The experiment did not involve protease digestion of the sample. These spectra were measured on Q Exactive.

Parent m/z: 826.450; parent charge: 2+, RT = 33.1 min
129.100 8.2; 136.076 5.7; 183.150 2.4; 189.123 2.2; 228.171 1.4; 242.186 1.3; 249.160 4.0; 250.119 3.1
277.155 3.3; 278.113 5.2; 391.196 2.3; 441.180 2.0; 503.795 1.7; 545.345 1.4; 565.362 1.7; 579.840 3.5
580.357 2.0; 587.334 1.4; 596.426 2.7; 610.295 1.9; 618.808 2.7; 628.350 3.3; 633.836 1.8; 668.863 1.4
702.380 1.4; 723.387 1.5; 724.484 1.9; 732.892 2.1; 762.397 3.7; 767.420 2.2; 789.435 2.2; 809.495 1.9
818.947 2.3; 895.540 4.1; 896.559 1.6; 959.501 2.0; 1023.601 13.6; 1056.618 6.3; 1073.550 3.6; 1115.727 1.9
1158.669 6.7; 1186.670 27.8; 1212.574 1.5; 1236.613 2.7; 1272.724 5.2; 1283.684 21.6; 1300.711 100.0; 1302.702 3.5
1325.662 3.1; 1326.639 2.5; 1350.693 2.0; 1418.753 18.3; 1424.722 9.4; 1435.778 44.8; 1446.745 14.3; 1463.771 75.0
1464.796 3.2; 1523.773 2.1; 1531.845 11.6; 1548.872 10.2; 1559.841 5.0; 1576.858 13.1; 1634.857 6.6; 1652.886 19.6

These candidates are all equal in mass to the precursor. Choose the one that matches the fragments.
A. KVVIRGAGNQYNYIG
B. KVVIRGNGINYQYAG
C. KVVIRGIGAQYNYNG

Answer: A

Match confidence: 99%
Peaks accounted for: y2 +IG 189.123; y11 1212.574; y12 +I 1325.662; y13 +V 1424.722; y14 +V 1523.773; y14++ 762.397; b2 +KV 228.171; b5 +VIR 596.426; b7 +GA 724.484; b9 +GN 895.540; b10 +Q 1023.601; b11 +Y 1186.670; b12 +N 1300.711; b13 +Y 1463.771; b14 +I 1576.858; b10-NH3++ 503.795; b12-NH3 1283.684; b13-NH3 1446.745; b13-H2O++ 723.387; b14-NH3 1559.841; a11 1158.669; a12 1272.724; a13 1435.778; a14 1548.872; internal-YI-CO 249.160; internal-YN-CO 250.119; internal-YI 277.155; internal-YN 278.113; internal-NYI 391.196; Y immonium 136.076